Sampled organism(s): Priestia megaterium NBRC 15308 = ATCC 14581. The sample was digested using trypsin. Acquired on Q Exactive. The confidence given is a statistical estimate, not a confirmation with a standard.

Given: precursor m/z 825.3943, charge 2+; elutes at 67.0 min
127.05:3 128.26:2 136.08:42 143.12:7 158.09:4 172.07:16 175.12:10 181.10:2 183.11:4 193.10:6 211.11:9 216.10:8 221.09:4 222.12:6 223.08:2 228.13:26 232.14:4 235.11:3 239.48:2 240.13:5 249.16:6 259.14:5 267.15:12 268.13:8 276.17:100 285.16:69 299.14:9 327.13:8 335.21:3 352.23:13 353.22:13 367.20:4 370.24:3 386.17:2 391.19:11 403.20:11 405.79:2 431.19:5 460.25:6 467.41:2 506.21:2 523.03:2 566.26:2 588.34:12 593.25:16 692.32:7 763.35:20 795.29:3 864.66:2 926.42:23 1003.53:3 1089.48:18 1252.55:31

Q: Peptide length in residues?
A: It has 14 residues.

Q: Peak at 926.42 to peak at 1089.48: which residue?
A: The step is 163.06; tyrosine (Y) has residue mass 163.06 and matches it.

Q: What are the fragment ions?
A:
175.12,y1
276.17,y2
391.19,y3
506.21,y4
593.25,y5
692.32,y6
763.35,y7
926.42,y8
1089.48,y9
1252.55,y10
228.13,b2
285.16,b3
158.09,y1-NH3
259.14,y2-NH3
211.11,b2-NH3
267.15,b3-H2O
268.13,b3-NH3
172.07,NG internal
235.11,YA internal
299.14,YY-CO internal
327.13,YY internal
136.08,imm(Y)

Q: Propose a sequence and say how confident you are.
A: INGIYYYAVSDDTR (secure, 99%)

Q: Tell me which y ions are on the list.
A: y1, y2, y3, y4, y5, y6, y7, y8, y9 and y10.

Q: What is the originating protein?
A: Polyisoprenyl-teichoic acid--peptidoglycan teichoic acid transferase TagU (lytR, A0A0B6AJ04), residues 293 to 306.

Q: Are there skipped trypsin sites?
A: Missed sites: 0.